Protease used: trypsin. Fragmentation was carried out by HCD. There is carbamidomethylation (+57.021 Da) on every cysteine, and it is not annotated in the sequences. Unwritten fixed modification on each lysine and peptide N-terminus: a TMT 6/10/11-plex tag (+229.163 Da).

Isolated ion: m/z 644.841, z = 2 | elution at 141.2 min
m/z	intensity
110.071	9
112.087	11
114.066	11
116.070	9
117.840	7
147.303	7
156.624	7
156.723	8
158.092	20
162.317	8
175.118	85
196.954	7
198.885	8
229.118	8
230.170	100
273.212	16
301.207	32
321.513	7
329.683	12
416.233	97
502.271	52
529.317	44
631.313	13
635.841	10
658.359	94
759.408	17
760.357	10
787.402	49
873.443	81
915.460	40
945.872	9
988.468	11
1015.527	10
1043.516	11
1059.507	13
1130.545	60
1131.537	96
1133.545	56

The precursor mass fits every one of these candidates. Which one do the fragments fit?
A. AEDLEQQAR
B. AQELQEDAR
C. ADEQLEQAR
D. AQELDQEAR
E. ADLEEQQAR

E; ADLEEQQAR.

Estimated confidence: 0.99
Annotated peaks: 175.118 y1 | 502.271 y4 | 631.313 y5 | 760.357 y6 | 873.443 y7 | 988.468 y8 | 301.207 b1 | 416.233 b2 | 529.317 b3 | 658.359 b4 | 787.402 b5 | 915.460 b6 | 1043.516 b7 | 158.092 y1-NH3 | 273.212 a1 | 759.408 a5 | 1015.527 a7 | 229.118 int DL | 112.087 immonium R-NH3 | 230.170 intact tag